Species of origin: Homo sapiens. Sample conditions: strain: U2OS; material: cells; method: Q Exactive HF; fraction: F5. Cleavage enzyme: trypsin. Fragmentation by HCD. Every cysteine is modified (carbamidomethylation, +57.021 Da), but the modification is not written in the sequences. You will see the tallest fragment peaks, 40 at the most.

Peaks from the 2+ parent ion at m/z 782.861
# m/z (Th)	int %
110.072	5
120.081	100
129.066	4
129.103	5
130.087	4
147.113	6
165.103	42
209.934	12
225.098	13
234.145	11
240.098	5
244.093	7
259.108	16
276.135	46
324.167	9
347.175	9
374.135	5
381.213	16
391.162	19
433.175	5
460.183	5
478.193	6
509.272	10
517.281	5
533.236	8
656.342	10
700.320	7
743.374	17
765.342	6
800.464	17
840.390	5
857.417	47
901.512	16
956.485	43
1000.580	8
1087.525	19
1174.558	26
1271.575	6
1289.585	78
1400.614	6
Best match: FQDSMVNSFQFSK (firm)
PTMs: none; Elemental formula: C70H101N17O22S; Share of listed intensity explained: 76%; Bonds covered: 11 of 12; From protein: Zinc finger protein 225 (ZNF225, Q9UK10); Observed mass: 1563.707 Da; Order not shown by the fragments: F1-Q2
Assigned peaks:
y(1)+: 147.113
y(2)+: 234.145
y(3)+: 381.213
y(4)+: 509.272
y(5)+: 656.342
y(6)+: 743.374
y(7)+: 857.417
y(8)+: 956.485
y(9)+: 1087.525
y(10)+: 1174.558
y(11)+: 1289.585
b(2)+: 276.135
b(3)+: 391.162
b(4)+: 478.193
y(1)-H2O+: 129.103
y(1)-NH3+: 130.087
y(7)-NH3+: 840.390
y(11)-H2O+: 1271.575
y(12)-H2O++: 700.320
b(2)-NH3+: 259.108
b(3)-NH3+: 374.135
b(4)-H2O+: 460.183
QD internal: 244.093
DSMV internal: 433.175
F immonium: 120.081